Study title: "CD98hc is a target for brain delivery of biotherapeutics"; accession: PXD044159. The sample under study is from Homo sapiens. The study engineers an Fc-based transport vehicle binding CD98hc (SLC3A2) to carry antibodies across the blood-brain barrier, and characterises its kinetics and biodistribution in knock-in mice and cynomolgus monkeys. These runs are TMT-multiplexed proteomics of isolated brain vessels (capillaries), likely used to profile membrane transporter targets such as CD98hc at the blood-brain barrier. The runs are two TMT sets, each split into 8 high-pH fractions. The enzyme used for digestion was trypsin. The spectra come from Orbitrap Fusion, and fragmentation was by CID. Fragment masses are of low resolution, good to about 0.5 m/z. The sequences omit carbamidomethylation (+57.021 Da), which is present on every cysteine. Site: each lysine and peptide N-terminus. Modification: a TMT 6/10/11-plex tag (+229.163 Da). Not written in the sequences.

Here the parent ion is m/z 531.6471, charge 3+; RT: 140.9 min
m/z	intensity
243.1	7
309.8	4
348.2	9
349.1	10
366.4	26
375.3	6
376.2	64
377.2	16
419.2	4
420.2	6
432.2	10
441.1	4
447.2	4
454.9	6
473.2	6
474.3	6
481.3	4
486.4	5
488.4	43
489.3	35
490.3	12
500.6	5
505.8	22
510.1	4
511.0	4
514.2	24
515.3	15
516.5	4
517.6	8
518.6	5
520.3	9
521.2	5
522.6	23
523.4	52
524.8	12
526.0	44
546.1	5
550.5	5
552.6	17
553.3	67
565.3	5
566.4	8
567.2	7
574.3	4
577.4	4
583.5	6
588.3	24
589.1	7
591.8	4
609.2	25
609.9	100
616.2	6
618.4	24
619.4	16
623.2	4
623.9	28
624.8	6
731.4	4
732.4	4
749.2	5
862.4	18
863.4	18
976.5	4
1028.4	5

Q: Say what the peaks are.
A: 309.8: y3^2+ | 366.4: y4^2+ or b5-18^2+ | 375.3: b5^2+ | 376.2: y1 | 377.2: y1 M+1 | 432.2: b6^2+ | 488.4: b7^2+ | 489.3: y2 | 490.3: y2 M+1 | 526.0: prec-18^3+ | 552.6: b8^2+ | 618.4: y3 | 731.4: y4 | 862.4: b6

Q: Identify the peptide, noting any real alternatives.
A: EFDAGIIELK
ID confidence: 99%

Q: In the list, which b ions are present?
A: b5, b6, b7 and b8.

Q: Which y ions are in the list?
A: y1, y2, y3 and y4.

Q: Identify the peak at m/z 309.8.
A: m/z 309.8 is due to y3^2+, that is, the last 3 residues (ELK), charge 2+.

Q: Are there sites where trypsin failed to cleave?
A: No missed sites.